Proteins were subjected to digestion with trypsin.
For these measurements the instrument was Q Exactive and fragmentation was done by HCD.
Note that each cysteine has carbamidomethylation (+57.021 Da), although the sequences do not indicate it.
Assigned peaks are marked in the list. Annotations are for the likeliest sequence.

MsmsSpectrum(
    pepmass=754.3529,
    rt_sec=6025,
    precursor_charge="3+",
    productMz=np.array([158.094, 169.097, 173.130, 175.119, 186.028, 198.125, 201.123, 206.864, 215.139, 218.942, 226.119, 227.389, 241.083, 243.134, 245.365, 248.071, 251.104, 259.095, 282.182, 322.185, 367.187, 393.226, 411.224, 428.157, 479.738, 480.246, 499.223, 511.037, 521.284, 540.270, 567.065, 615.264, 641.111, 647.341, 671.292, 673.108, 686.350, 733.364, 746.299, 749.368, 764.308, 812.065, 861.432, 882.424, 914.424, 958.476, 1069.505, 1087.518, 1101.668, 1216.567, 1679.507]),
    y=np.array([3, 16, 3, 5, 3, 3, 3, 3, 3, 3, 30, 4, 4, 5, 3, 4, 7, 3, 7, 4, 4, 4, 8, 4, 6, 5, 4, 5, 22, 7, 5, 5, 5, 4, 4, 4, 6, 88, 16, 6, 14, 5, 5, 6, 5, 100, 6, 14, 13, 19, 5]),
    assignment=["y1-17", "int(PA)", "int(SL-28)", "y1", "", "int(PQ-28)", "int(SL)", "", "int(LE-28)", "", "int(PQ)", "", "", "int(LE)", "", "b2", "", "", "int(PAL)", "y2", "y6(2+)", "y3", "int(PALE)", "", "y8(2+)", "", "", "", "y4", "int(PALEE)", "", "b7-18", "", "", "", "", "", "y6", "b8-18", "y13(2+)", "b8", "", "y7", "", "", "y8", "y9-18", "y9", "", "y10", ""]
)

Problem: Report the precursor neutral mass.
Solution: Take the m/z, subtract 1.00728, multiply what remains by 3, and you get 2260.037 Da.

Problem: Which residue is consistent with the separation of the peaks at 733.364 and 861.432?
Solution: The step is 128.068; glutamine (Q) has residue mass 128.059 and matches it.

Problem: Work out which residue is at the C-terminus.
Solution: Arginine [R].

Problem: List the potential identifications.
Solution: SCGAGSLMPALEEPQPDQAFR
Est. probability: 99%
Next best: none

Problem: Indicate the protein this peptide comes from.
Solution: Interferon regulatory factor 8 (Irf8, P23611), residues 382 to 402.